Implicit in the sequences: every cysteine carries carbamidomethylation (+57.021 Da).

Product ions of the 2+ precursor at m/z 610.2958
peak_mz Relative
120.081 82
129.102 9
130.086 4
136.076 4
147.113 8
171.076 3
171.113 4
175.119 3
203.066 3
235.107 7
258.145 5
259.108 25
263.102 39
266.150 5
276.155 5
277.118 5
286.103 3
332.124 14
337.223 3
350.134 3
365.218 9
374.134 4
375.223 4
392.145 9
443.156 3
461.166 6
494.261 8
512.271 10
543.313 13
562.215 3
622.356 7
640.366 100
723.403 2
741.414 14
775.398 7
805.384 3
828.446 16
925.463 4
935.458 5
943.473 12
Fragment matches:
120.081,immonium F
129.102,y1-H2O
130.086,y1-NH3
147.113,y1
171.113,internal AV
203.066,internal DS
235.107,internal FD-CO
258.145,y2-H2O
259.108,b2-H2O
263.102,internal FD
266.150,internal PPA
276.155,y2
277.118,b2
332.124,internal FDS-H2O
350.134,internal FDS
365.218,internal PPAV
374.134,b3-H2O
375.223,y3
392.145,b3
461.166,b4-H2O
494.261,internal PPAVE
543.313,y5
562.215,b5-H2O
622.356,y6-H2O
640.366,y6
723.403,y7-H2O
741.414,y7
828.446,y8
925.463,y9-H2O
943.473,y9
Sequences that fit:
- [Acetyl]-SFDSTPPAVEK (high, 99%)
Modifications: acetylation on the N-terminus; Formula: C54H82N12O20; Monoisotopic mass: 1218.5768 Da; Error: +0.2 ppm; Explained intensity: 91%

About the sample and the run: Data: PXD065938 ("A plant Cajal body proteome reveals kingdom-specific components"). Origin (species): Nicotiana benthamiana. Sample conditions: material: leaf; extract: streptavidin-enriched biotinylated proteins; treatment: biotin labelling; method: Q Exactive HF, top7; pooled peak list. Proteins were proteolysed with trypsin. The peak lists were processed by MaxQuant, which moves fragments of known charge to their 1+ m/z.